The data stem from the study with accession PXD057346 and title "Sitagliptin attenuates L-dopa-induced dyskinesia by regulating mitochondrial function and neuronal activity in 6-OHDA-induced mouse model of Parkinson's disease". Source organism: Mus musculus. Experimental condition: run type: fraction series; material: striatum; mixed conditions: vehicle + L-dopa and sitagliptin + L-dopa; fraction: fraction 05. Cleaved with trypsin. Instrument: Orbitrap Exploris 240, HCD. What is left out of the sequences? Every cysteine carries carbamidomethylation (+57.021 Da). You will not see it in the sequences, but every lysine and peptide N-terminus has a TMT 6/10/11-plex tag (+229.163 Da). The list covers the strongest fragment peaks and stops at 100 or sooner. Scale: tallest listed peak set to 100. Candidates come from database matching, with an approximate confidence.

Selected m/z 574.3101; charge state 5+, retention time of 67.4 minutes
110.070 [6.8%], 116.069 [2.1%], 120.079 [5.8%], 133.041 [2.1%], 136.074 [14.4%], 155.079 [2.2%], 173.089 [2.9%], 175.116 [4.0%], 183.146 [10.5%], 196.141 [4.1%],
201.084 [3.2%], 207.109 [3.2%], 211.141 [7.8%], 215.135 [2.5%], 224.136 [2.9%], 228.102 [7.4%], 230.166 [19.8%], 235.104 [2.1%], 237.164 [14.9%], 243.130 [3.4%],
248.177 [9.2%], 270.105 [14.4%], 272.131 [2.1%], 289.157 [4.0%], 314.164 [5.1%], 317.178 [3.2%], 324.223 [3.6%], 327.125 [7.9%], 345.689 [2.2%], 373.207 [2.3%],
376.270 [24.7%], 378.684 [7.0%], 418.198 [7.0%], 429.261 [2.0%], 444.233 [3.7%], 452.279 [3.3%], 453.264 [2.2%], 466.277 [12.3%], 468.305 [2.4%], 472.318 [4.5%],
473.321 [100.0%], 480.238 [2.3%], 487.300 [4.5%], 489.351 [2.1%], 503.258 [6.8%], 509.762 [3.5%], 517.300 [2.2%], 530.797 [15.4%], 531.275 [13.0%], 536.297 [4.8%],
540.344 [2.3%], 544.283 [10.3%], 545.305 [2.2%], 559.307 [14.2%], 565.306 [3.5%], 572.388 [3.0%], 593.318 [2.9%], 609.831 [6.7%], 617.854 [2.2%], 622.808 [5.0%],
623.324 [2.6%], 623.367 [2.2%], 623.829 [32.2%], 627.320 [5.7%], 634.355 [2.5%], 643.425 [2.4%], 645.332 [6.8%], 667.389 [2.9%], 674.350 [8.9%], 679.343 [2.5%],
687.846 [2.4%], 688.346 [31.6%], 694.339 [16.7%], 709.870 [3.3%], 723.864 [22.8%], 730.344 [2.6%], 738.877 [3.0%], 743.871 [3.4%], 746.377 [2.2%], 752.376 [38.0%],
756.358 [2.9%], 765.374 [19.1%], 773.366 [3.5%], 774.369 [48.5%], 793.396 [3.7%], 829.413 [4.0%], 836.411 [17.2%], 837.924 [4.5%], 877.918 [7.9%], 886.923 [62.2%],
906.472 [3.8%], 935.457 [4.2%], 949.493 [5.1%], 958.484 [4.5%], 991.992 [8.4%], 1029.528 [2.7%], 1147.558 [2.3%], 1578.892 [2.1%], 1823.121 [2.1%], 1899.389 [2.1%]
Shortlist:
#1 SGEAKEGEEAGPGDPLLEAVPK: 99%
Calculated monoisotopic mass: 2866.5533 Da
Matched intensity: 59%
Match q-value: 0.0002
Source protein: Hsp90 co-chaperone Cdc37 (Cdc37, Q61081)
Taxon: Mus musculus
Peak assignments: y2 (473.321) | b14(2+) (886.923) | b11(2+) (752.376) | b8(2+) (623.829) | b9(2+) (688.346) | y1 (376.270) | b10(2+) (723.864) | cleaved tag (230.166) | b6(2+) (530.797) | y2(2+) (237.164) | int(PGD) (270.105) | b7(2+) (559.307) | b5(2+) (466.277) | int(PL-CO) (183.146) | b16(2+) (991.992) | int(GPGD) (327.125) | b14-H2O(2+) (877.918) | int(PL) (211.141) | b3 (503.258) | int(LEA) (314.164) | int(KE) (487.300) | b15(2+) (935.457) | b13(2+) (829.413) | int(PLL) (324.223) | int(LE) (243.130) | int(EA) (201.084) | y3 (572.388) | int(EA-CO) (173.089) | int(PGDPLL) (593.318) | int(LE-CO) (215.135) | b9-H2O(2+) (679.343) | y4 (643.425) | int(PGDPL) (480.238) | int(PLLE) (453.264) | int(GP) (155.079) | int(PLLEAV) (623.367)